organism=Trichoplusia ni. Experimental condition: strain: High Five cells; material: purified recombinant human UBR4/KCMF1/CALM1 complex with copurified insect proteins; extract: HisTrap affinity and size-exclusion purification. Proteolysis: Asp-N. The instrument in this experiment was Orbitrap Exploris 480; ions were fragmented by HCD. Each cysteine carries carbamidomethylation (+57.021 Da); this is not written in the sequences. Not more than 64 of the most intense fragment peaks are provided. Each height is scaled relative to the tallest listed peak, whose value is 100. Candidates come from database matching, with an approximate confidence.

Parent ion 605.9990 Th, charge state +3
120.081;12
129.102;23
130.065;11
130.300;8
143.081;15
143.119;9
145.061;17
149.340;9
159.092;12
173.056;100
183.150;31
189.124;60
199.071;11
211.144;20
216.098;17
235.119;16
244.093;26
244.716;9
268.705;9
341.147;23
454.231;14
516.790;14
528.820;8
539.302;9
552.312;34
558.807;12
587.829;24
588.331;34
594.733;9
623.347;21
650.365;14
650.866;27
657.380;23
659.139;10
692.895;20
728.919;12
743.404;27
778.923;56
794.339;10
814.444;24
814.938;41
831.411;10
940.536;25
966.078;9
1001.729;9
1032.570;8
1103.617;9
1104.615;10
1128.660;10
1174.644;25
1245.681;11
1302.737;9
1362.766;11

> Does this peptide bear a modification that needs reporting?
No reportable modification.

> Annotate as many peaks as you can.
143.08: internal-AA, 145.06: a2, 159.09: imm. W, 173.06: b2, 183.15: internal-PL-CO, 189.12: y2, 211.14: internal-PL, 216.10: a3, 235.12: internal-PH, 244.09: b3, 341.15: b4, 454.23: b5, 650.37: b13++, 743.40: b14++, 778.92: b15++, 814.44: b16++, 1128.66: y11, 1362.77: y13

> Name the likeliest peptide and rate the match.
DGAPLPHASLRALWAAAV
Confidence: 0.99